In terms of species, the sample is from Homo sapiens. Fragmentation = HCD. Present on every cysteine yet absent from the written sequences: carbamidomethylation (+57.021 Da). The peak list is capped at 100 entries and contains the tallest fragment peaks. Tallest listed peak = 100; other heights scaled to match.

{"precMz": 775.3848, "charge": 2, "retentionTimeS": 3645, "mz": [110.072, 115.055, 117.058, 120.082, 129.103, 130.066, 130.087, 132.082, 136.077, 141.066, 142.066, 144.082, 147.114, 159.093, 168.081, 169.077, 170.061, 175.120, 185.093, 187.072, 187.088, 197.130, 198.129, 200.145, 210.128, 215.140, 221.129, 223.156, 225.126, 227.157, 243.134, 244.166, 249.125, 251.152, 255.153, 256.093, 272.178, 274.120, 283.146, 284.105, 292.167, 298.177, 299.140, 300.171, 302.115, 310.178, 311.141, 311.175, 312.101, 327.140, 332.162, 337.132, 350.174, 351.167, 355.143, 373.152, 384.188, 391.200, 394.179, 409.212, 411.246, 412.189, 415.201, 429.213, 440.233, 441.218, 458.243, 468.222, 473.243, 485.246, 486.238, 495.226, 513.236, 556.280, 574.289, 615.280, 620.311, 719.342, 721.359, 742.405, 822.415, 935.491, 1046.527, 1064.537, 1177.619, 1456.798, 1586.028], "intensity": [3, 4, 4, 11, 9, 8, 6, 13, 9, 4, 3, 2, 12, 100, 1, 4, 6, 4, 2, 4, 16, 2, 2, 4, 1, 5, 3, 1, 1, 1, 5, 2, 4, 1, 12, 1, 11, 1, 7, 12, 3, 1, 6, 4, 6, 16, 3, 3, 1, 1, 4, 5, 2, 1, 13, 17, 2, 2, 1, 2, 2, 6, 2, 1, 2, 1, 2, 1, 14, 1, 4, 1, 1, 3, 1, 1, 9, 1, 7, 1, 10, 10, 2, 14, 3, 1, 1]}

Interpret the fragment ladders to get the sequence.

Precursor m/z 775.3848 at 2+ works out to 1548.755 Da neutral mass.

y ladder (C-terminus first), start = water + proton (19.018):
y1 147.114: +128.096 = K
y2 310.178: +163.064 = Y
y3 473.243: +163.065 = Y
y4 620.311: +147.068 = F
y5 721.359: +101.048 = T
y6 822.415: +101.056 = T
y7 935.491: +113.076 = L/I
y8 1064.537: +129.046 = E
y9 1177.619: +113.082 = L/I
Taking the last y ion from MH+ leaves 372.14 = a mass that would fit W + W

Start at 1.007 (a proton) and follow the b series from the N-terminus:
b? 187.072: +186.065 = possibly W, or A + D, or E + G (order not shown)
b? 373.152: +186.080 = W
b? 486.238: +113.086 = L/I
b? 615.280: +129.042 = E

These steps get as far as [186.065]WLELTTFYYK, leaving the gaps open. I and L are not distinguished.

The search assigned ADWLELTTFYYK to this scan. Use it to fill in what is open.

AD accounts for the 186.065 gap (calc. 186.064).
The whole peptide comes to 1548.750 Da, against 1548.755 measured.

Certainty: secure
Peak labels:
- y1, 147.11
- y2, 310.18
- y3, 473.24
- y4, 620.31
- y5, 721.36
- y6, 822.42
- y7, 935.49
- y8, 1064.54
- y9, 1177.62
- b2, 187.07
- b3, 373.15
- b4, 486.24
- b5, 615.28
- y1-H2O, 129.10
- y1-NH3, 130.09
- y2-H2O, 292.17
- y8-H2O, 1046.53
- b3-H2O, 355.14
- b4-H2O, 468.22
- a4, 458.24
- int. LT-H2O, 197.13
- int. LT, 215.14
- int. TF-CO, 221.13
- int. LE-H2O, 225.13
- int. LE, 243.13
- int. TF, 249.13
- int. WL-CO, 272.18
- int. DW-CO, 274.12
- int. FY-CO, 283.15
- int. WL, 300.17
- int. DW, 302.12
- int. FY, 311.14
- int. TTF-H2O, 332.16
- int. TTF, 350.17
- int. TFY-H2O, 394.18
- int. TFY, 412.19
- int. DWL, 415.20
- int. WLE, 429.21
- int. TTFY, 513.24
- imm F, 120.08
- imm Y, 136.08
- imm W, 159.09